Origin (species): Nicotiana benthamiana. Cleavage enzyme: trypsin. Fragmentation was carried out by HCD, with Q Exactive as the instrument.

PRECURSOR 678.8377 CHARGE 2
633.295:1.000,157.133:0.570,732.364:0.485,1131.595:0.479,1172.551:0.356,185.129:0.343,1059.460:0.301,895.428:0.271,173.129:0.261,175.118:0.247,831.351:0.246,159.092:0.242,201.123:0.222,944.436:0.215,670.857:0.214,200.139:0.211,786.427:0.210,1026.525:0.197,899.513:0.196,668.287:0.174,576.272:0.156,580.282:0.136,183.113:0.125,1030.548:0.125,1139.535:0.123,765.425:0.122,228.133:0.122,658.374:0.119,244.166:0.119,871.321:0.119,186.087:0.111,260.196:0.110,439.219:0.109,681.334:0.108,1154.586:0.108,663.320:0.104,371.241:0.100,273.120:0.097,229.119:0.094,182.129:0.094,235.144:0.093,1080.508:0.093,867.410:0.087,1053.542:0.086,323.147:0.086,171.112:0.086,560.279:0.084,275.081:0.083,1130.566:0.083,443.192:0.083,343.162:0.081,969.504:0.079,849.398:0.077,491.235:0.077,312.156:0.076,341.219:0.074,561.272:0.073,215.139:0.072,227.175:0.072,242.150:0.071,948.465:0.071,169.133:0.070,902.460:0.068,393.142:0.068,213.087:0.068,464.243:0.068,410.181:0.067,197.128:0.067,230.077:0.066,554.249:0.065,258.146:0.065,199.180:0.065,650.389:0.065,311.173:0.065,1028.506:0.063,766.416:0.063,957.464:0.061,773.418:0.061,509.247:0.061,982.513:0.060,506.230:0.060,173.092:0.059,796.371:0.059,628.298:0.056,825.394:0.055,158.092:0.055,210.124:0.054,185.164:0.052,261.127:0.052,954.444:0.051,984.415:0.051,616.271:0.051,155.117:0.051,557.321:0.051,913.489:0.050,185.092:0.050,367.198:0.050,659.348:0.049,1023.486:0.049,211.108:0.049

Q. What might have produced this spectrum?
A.
  AILDLYNDYEK (confidence 0.98)

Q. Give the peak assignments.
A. 157.133 = a2, 1172.551 = y9, 185.129 = b2, 1059.460 = y8, 831.351 = y6, 944.436 = y7, 668.287 = y5, 439.219 = y3, 554.249 = y4, 258.146 = y2-H2O

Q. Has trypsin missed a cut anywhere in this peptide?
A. No, none.